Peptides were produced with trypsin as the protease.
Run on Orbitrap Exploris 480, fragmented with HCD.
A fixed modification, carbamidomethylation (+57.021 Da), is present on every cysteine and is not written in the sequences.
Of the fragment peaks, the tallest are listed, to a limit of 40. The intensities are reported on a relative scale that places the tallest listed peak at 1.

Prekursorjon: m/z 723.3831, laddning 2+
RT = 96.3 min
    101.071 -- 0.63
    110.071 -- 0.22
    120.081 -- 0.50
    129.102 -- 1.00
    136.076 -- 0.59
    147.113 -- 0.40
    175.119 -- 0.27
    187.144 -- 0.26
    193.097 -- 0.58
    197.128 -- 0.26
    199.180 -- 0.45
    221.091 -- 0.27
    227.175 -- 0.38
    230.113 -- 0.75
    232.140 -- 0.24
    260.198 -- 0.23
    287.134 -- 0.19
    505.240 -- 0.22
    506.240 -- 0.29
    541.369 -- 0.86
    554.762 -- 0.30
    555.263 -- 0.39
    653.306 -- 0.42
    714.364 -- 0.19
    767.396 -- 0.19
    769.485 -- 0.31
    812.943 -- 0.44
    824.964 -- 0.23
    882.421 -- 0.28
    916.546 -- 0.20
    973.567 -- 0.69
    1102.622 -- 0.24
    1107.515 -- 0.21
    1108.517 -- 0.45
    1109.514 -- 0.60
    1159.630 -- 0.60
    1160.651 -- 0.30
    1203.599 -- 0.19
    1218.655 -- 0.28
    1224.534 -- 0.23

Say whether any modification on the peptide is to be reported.
None to report.

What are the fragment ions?
147.113 y1, 260.198 y2, 541.369 y5, 769.485 y7, 916.546 y8, 973.567 y9, 1102.622 y10, 1159.630 y11, 287.134 b3, 129.102 y1-H2O, 101.071 immonium Q, 120.081 immonium F

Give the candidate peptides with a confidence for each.
TGQGEGFLDPAIIK
Posterior probability: 0.99

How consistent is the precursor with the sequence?
The calculated m/z is 723.3854, so the error is -3.1 ppm.

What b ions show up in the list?
b3.